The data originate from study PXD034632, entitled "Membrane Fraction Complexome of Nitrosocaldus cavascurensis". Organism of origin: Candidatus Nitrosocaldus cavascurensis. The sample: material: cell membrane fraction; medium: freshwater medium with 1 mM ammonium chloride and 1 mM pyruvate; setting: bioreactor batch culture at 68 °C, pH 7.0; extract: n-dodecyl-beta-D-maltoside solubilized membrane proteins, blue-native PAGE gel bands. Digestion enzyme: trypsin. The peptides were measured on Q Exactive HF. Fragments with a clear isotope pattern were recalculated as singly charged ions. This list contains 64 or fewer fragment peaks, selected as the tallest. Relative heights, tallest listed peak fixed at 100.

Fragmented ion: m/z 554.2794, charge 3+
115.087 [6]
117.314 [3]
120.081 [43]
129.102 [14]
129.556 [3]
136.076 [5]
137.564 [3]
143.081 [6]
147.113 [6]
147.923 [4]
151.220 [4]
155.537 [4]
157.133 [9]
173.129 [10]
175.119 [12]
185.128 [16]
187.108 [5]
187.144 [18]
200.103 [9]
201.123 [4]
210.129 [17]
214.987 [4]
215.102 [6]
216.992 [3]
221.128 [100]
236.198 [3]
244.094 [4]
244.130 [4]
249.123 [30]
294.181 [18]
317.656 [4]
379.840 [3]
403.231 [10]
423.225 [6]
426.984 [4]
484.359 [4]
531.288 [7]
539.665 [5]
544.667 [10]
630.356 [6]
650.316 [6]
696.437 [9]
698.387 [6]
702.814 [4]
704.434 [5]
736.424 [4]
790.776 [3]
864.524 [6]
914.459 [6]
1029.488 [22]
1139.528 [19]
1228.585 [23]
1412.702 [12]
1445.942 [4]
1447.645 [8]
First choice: TFLAAQDTDFKEFK (firm)
Modified residues: none
Elemental formula: C77H113N17O24
Theoretical neutral mass: 1659.8144 Da
Error: +1.2 ppm
Explained intensity: 65%
Bond coverage: 9 of 13
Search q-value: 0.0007
From protein: Putative Surface associated S-layer protein (NCAV_0187, A0A2K5AP30)
Protein's organism: Candidatus Nitrosocaldus
Neutral mass: 1659.816 Da
Peptide ends: one end was not made by the enzyme
Order not fixed by the main ion series: T1-F2, A5-Q6, T8-D9, F10-K11
Labelled peaks: {"AA-CO internal": 115.09, "imm(F)": 120.08, "y1-H2O": 129.10, "AA internal": 143.08, "y1": 147.11, "LA-CO internal": 157.13, "LA internal": 185.13, "AQ internal": 200.10, "a2": 221.13, "QD internal": 244.09, "b2": 249.12, "y2": 294.18, "FLAA internal": 403.23, "y3": 423.23, "y11++": 650.32, "y5": 698.39, "y7": 914.46, "y8": 1029.49, "y9-H2O": 1139.53, "y10": 1228.59, "y12": 1412.70}